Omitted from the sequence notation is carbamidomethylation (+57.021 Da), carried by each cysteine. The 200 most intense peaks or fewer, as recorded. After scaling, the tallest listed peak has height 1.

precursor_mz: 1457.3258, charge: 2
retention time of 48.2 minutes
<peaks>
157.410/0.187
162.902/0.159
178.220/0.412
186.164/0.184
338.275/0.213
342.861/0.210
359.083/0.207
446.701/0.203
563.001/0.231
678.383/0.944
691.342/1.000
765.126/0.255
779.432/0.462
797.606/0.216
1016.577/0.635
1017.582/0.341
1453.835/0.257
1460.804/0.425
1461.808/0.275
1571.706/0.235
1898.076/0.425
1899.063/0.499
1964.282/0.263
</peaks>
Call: LLVPIHDLDPVVAAPLTDAALTPYSAIK 0.60
Neutral mass: 2912.637 Da
Marked peaks: 691.34 [int(PIHDLD)], 678.38 [y6], 1016.58 [b9], 1899.06 [y19 iso1], 779.43 [y7], 1898.08 [y19], 1460.80 [y14], 1017.58 [b9 iso1], 1461.81 [y14 iso1], 1453.84 [b14]

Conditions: Source species: Flavobacterium johnsoniae UW101. Experimental condition: strain: UW101; extract: SDS-PAGE gel bands, trypsin digest. Digested with trypsin. Instrument of acquisition: Orbitrap Fusion Lumos.